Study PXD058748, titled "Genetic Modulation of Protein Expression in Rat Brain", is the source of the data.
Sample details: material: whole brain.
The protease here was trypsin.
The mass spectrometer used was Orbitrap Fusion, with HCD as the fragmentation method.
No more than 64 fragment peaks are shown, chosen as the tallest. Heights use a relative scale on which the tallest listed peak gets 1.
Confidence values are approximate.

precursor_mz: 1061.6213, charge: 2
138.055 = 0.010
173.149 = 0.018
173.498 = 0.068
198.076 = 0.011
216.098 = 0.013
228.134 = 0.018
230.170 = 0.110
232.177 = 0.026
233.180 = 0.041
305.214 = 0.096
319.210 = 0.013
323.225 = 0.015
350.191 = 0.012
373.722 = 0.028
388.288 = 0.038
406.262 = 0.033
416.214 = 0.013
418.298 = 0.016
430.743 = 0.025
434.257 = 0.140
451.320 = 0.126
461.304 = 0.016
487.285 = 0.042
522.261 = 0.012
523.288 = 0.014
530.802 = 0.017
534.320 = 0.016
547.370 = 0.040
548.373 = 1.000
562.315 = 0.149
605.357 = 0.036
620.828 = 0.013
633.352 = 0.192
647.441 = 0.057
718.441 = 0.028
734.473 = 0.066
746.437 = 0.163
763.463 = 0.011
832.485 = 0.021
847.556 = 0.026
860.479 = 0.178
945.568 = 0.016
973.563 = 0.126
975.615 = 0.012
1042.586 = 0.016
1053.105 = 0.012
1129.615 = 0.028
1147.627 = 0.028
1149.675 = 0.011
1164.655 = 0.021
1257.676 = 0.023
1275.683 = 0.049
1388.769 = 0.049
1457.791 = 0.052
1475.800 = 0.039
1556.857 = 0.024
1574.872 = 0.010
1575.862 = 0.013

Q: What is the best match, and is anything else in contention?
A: [TMTpro]-EQALNLSSQLSVPK[TMTpro] - 99%

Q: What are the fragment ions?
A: 548.373 (y2) | 633.352 (b3) | 860.479 (b5) | 746.437 (b4) | 562.315 (b2) | 434.257 (b1) | 451.320 (y1) | 973.563 (b6) | 305.214 (whole tag) | 734.473 (y4) | 647.441 (y3) | 1457.791 (b11-H2O) | 1388.769 (b10) | 1275.683 (b9) | 1475.800 (b11) | 605.357 (a3) | 406.262 (a1) | 1129.615 (b8-H2O) | 1147.627 (b8) | 718.441 (a4) | 847.556 (y5) | 1556.857 (b12-H2O) | 1257.676 (b9-H2O) | 832.485 (a5) | 228.134 (int. LN) | 1042.586 (b7-H2O) | 945.568 (a6) | 534.320 (a2) | 416.214 (int. LSSQ) | 1575.862 (b12 isotope) | 216.098 (int. SQ) | 975.615 (y6) | 1053.105 (precursor-NH3^2+) | 1149.675 (y8) | 1574.872 (b12)